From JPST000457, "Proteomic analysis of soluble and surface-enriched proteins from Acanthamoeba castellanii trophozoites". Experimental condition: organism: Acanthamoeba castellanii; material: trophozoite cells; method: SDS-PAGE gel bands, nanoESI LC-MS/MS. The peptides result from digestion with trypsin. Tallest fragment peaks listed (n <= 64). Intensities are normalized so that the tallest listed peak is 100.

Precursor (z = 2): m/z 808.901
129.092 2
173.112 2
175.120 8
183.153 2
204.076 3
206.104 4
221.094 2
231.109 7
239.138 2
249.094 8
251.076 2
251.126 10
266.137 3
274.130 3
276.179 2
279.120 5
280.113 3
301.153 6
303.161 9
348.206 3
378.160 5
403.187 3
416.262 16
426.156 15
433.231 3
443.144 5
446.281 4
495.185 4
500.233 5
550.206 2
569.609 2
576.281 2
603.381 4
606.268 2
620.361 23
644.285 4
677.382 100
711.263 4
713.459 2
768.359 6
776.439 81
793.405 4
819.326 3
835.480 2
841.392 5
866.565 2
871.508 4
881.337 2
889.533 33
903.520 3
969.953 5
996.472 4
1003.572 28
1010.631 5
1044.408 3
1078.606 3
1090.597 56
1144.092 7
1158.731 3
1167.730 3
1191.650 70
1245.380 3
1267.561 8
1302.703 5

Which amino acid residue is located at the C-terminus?
R (arginine).

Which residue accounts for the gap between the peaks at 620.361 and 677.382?
The residue mass of glycine (G) is 57.021, which matches the gap of 57.021.

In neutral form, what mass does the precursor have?
The m/z less the proton mass (1.00728), all multiplied by 2, is 1615.787 Da.

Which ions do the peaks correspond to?
677.382,y6
776.439,y7
1191.650,y11
1090.597,y10
889.533,y8
1003.572,y9
620.361,y5
416.262,y3
426.156,b3
251.126,a2
249.094,int(M(ox)T)
175.120,y1
279.120,b2
711.263,b6-NH3
221.094,int(M(ox)T-CO)

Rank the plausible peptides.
{"MFM(ox)TSNLVGGFLQR": "probable, 85%"}